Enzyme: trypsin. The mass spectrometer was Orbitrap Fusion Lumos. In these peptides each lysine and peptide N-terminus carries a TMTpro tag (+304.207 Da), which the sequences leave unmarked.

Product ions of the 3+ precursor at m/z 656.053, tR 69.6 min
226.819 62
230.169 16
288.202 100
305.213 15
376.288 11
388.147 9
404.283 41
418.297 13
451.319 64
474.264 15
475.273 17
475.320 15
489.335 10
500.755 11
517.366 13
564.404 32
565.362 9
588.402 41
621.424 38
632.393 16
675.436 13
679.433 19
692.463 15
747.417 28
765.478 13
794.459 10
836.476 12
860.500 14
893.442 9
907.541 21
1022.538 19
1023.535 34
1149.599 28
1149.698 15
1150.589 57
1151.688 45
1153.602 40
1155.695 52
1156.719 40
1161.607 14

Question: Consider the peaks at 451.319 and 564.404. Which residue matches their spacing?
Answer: With a residue mass of 113.084, leucine or isoleucine (L/I) matches the gap of 113.085.

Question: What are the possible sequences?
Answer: VAISGQDADLAGIK (0.99)

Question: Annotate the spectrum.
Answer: 305.213 is whole tag; 376.288 is a1; 388.147 is int(SGQD); 404.283 is b1; 451.319 is y1; 475.320 is b2; 564.404 is y2; 588.402 is b3; 621.424 is y3; 675.436 is b4; 692.463 is y4; 1161.607 is b9

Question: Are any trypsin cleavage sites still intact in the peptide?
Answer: No, none.

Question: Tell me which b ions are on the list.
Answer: b1, b2, b3, b4 and b9.

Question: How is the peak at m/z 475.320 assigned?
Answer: The ion observed at m/z 475.320 is b2. It represents the first 2 residues (VA), charge 1+.